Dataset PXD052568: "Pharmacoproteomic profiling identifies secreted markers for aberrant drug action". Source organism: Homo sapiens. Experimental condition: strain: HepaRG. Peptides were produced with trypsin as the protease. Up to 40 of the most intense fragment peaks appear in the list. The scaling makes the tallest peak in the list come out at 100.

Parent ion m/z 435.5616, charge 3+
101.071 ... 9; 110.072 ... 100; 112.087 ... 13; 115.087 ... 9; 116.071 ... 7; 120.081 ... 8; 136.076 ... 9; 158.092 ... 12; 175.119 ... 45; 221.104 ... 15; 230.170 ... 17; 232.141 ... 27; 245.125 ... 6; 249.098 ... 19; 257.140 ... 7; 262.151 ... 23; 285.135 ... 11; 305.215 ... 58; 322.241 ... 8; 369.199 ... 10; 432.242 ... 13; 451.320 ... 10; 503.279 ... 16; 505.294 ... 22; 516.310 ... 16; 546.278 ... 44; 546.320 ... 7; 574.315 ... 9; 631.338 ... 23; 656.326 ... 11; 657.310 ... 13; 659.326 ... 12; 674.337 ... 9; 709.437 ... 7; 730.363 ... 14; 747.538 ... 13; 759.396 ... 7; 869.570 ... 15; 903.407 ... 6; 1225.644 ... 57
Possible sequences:
1) [+304.2071]-PNDQHFSR [0.99]
Calculated mass: 1303.6594 Da
Residues the ladder does not order: H5-F6
Interpreted peaks:
101.071 ... 9 imm Q; 110.072 ... 100 imm H; 112.087 ... 13 imm R-NH3; 115.087 ... 9 unknown; 116.071 ... 7 unknown; 120.081 ... 8 imm F; 136.076 ... 9 unknown; 158.092 ... 12 y1-NH3; 175.119 ... 45 y1; 221.104 ... 15 unknown; 230.170 ... 17 unknown; 232.141 ... 27 unknown; 245.125 ... 6 y2-NH3; 249.098 ... 19 unknown; 257.140 ... 7 internal-HF-CO; 262.151 ... 23 y2; 285.135 ... 11 internal-HF; 305.215 ... 58 tag ion; 322.241 ... 8 unknown; 369.199 ... 10 unknown; 432.242 ... 13 unknown; 451.320 ... 10 unknown; 503.279 ... 16 unknown; 505.294 ... 22 unknown; 516.310 ... 16 b2; 546.278 ... 44 y4; 546.320 ... 7 unknown; 574.315 ... 9 unknown; 631.338 ... 23 b3; 656.326 ... 11 y5-H2O; 657.310 ... 13 y5-NH3; 659.326 ... 12 unknown; 674.337 ... 9 y5; 709.437 ... 7 unknown; 730.363 ... 14 unknown; 747.538 ... 13 unknown; 759.396 ... 7 b4; 869.570 ... 15 unknown; 903.407 ... 6 y7; 1225.644 ... 57 unknown